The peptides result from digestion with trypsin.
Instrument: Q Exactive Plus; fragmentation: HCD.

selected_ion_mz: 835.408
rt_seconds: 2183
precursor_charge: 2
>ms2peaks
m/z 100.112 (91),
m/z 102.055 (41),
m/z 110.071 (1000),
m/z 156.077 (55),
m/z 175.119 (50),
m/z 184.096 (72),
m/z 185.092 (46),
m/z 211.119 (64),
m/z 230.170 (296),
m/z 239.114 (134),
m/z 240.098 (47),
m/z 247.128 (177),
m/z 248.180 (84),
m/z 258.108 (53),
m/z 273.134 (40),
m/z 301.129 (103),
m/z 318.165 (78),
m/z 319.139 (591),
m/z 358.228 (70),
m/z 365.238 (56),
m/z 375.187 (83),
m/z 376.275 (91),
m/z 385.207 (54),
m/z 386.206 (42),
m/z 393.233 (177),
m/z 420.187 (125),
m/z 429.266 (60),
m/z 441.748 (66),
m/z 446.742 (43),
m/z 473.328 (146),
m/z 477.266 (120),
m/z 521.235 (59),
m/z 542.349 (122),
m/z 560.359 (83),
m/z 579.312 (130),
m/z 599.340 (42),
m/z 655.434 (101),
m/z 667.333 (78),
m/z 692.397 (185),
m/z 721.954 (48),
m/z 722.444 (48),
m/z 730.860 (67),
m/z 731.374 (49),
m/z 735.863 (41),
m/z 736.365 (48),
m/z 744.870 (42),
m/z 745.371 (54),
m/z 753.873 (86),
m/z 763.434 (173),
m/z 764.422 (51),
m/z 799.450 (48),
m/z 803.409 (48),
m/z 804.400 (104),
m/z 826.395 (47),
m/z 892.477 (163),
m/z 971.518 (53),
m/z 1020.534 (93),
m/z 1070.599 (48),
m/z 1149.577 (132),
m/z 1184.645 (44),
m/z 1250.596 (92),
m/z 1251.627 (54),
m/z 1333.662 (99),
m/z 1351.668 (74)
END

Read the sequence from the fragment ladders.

Taking the precursor at m/z 835.408 with its charge of 2+, we get a neutral mass of 1668.801 Da.

From a start of water plus a proton (19.018), the y ions read from the C-terminal end:
y2 319.139: +300.121 = maybe H + Y, or N + W; order not shown
y3 420.187: +101.048 = T
y4 521.235: +101.048 = T
Spacing between the final y ion and MH+: 1148.57 = an open gap

From a start of one proton (1.007), the b ions read from the N-terminal end:
b1 393.233: +392.226 = Y with the terminal +229.16
b2 579.312: +186.079 = W
b3 692.397: +113.085 = L/I
b4 763.434: +71.037 = A
b5 892.477: +129.043 = E
b6 1020.534: +128.057 = Q
b7 1149.577: +129.043 = E
b9 1351.668: +202.091 = maybe A + M, or T + T; order not shown
Gap between the last b ion and the whole peptide (MH+, less water): 300.13 = maybe H + Y, or N + W; order not shown

These steps get as far as [TMT6plex]-YWLAEQETT[gap 300.121], leaving the gaps open. Mass does not tell L from I, so L stands for either.

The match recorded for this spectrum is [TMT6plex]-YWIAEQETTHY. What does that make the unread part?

HY weighs 300.122, for the gap of 300.121.
Its calculated mass is 1668.799 Da, and the precursor gives 1668.801.

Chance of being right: 99%
Peak labels:
- 110.071: Imm-H
- 319.139: y2+
- 230.170: intact tag
- 692.397: b3+
- 393.233: b1+
- 763.434: b4+
- 892.477: b5+
- 239.114: int. TH
- 1149.577: b7+
- 579.312: b2+
- 420.187: y3+
- 301.129: y2-H2O+
- 1333.662: b9-H2O+
- 1020.534: b6+
- 1351.668: b9+
- 211.119: int. TH-CO
- 521.235: y4+
- 365.238: a1+
- 745.371: b10++ M+1
- 258.108: int. EQ
- 736.365: b10-H2O++ M+1
- 240.098: int. EQ-H2O
- 826.395: precursor-H2O++
- 744.870: b10++
- 735.863: b10-H2O++
- 102.055: Imm-E